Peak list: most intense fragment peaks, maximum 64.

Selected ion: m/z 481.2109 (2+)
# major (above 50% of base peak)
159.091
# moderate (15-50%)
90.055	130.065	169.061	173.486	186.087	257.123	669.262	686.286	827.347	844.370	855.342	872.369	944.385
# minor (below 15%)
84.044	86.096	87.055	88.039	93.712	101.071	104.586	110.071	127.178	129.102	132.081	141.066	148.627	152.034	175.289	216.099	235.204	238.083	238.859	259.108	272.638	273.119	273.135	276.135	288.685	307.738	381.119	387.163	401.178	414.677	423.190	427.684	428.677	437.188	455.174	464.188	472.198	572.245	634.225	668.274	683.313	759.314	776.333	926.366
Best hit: GQSGAGNNWA
Match confidence: 99%
Other contenders: -
Mods: none; Error: +2.4 ppm; Backbone bonds with an ion: 6 of 9; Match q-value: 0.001; Stretches of unproven order: G1-Q2, G4-A5, G6-N7
Peak annotations: immonium W = 159.091 | a9 = 844.370 | b2 = 186.087 | b9 = 872.369 | b8 = 686.286 | b2-NH3 = 169.061 | b8-NH3 = 669.262 | b9-NH3 = 855.342 | y1 = 90.055 | b5 = 401.178 | b3 = 273.119 | y8 = 776.333 | immonium Q-NH3 = 84.044 | int(GNNW) = 472.198 | immonium N = 87.055 | y2 = 276.135 | b8-H2O = 668.274 | b7 = 572.245 | int(QS) = 216.099 | immonium Q = 101.071

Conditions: The specimen is from Homo sapiens. Sample conditions: run type: fraction series; strain: SK-N-MC expressing HLA-A*02:01; material: cells; health: Ewing sarcoma; treatment: untreated; extract: HLA class I peptides (bb7.2 immunoprecipitation); fraction: 10. Data were acquired on peptides that had not been treated with a protease. Acquisition instrument: Orbitrap Fusion.